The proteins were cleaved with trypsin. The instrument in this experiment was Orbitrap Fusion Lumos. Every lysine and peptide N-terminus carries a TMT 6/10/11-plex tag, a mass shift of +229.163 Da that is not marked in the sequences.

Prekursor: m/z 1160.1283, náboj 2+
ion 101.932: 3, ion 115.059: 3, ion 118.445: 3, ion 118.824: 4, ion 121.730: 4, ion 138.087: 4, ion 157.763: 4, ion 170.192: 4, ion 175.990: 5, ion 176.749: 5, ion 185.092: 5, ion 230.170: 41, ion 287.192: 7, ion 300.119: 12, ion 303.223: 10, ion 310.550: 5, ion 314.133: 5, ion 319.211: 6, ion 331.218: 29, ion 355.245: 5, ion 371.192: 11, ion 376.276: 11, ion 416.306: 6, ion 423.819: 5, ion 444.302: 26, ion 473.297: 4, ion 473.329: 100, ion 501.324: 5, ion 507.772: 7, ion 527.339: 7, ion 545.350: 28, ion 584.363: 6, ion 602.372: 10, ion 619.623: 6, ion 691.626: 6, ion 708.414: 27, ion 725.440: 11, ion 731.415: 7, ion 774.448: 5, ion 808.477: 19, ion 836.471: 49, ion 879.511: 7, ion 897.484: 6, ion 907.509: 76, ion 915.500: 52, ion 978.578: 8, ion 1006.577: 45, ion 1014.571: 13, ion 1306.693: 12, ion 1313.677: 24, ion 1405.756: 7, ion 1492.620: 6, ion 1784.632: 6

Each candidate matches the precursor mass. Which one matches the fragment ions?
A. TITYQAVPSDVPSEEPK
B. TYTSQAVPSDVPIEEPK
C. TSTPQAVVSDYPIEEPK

A (TITYQAVPSDVPSEEPK). Tally of matched b and y ions: 14 for A, 5 for B and 7 for C.

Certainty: confident
Peak assignments: y1 = 376.276, y2 = 473.329, y3 = 602.372, y4 = 731.415, y6 = 915.500, y7 = 1014.571, y10 = 1313.677, b1 = 331.218, b2 = 444.302, b3 = 545.350, b4 = 708.414, b5 = 836.471, b6 = 907.509, b7 = 1006.577, y3-H2O = 584.363, y6-H2O = 897.484, b3-H2O = 527.339, a1 = 303.223, a2 = 416.306, a5 = 808.477, a6 = 879.511, a7 = 978.578, PS internal = 185.092, PSD internal = 300.119, PSE internal = 314.133, whole tag = 230.170